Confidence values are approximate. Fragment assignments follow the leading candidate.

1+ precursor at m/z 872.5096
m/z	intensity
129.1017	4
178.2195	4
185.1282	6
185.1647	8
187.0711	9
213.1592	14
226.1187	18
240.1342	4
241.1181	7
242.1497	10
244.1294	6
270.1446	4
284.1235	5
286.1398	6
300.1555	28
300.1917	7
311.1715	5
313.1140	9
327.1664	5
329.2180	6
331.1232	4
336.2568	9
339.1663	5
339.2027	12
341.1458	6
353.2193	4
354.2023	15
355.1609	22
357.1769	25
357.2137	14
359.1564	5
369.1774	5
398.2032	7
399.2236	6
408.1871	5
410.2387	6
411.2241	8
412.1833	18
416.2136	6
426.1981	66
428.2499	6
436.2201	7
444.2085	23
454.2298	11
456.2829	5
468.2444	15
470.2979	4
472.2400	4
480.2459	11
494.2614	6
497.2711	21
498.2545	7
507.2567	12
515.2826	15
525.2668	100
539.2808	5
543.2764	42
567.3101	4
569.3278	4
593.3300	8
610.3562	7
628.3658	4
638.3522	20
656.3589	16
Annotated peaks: {"187.0711": "b_2", "300.1555": "b_3", "357.1769": "b_4", "444.2085": "b_5", "543.2764": "b_6", "656.3589": "b_7", "339.1663": "b_4-H2O", "426.1981": "b_5-H2O", "525.2668": "b_6-H2O", "638.3522": "b_7-H2O", "416.2136": "a_5", "515.2826": "a_6", "628.3658": "a_7", "185.1282": "int AL", "185.1647": "int VI-CO", "213.1592": "int VI", "226.1187": "int GSV-H2O", "242.1497": "int ALG", "244.1294": "int GSV", "300.1917": "int SVI", "357.2137": "int LGSV"}
Match: DALGSVIVV 0.99
PTMs: none; Formula: C39H69N9O13; Error: +1.0 ppm; Cleavages seen: 6 of 8; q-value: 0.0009; Protein match: Proton-coupled zinc antiporter SLC30A1 (SLC30A1, Q9Y6M5); Position in protein: 255-263

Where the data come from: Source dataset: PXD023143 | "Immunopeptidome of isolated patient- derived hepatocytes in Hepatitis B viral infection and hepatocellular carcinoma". Derived from Homo sapiens. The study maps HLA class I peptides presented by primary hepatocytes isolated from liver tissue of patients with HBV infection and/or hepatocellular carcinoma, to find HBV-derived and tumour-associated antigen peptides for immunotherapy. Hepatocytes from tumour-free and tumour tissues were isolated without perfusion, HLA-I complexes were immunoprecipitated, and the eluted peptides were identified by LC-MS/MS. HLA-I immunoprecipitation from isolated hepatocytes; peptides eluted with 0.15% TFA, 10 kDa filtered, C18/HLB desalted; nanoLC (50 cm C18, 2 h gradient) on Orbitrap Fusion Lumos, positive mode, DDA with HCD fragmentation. Undigested sample; no protease applied. MS instrument: Orbitrap Fusion Lumos | fragmentation: HCD.